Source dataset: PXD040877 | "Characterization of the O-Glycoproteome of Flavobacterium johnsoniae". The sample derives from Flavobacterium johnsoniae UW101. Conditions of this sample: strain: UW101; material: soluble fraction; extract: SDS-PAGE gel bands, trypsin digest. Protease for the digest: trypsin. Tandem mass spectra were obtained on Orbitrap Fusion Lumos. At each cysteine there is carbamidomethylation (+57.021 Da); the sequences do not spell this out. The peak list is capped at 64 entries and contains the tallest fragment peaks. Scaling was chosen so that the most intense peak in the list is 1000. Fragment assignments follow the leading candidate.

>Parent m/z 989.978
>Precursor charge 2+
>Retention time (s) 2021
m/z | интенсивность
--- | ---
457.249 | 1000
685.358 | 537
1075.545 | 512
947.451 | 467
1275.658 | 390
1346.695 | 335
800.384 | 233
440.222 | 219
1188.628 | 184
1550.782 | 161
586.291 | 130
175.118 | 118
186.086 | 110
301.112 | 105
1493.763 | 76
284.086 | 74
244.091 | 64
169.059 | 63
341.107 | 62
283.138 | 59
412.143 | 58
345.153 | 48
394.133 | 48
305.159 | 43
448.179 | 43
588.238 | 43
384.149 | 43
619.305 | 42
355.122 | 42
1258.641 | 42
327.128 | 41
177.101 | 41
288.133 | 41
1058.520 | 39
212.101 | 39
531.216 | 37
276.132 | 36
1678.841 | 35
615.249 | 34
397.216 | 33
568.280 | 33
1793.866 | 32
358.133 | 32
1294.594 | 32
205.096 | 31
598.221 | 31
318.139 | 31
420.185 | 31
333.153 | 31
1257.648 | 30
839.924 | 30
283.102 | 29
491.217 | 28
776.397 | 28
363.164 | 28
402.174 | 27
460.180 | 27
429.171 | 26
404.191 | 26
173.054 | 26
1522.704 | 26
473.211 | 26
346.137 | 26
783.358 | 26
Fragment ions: 175.118 = y1 +R, 457.249 = y4 +PGQ, 586.291 = y5 +E, 685.358 = y6 +V, 800.384 = y7 +D, 947.451 = y8 +F, 1075.545 = y9 +K, 1188.628 = y10 +I, 1275.658 = y11 +S, 1346.695 = y12 +A, 1493.763 = y13 +F, 1550.782 = y14 +G, 1678.841 = y16 +GA, 839.924 = y16++, 1793.866 = y17 +D, 186.086 = b2 +GQ, 301.112 = b3 +D, 358.133 = b4 +G, 429.171 = b5 +A, 1294.594 = b13, 1522.704 = b15 +VE, 440.222 = y4-NH3, 568.280 = y5-H2O, 783.358 = y7-NH3, 1058.520 = y9-NH3, 1257.648 = y11-H2O, 1258.641 = y11-NH3, 169.059 = b2-NH3, 283.102 = b3-H2O, 284.086 = b3-NH3, 341.107 = b4-NH3, 412.143 = b5-NH3, 615.249 = b7-H2O, 173.054 = int DG, 177.101 = int GF-CO, 205.096 = int GF, 244.091 = int QD, 276.132 = int AGF, 283.138 = int PGQ, 333.153 = int GAGF, 363.164 = int GFAS
Best candidate: GQDGAGFASIKFDVEPGQR [almost certain]
Theoretical neutral mass: 1977.9545 Da | Matched intensity: 87% | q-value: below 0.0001 | Source protein: Amidophosphoribosyltransferase (Fjoh_1130, A5FKV7) | Protein's organism: Flavobacterium johnsoniae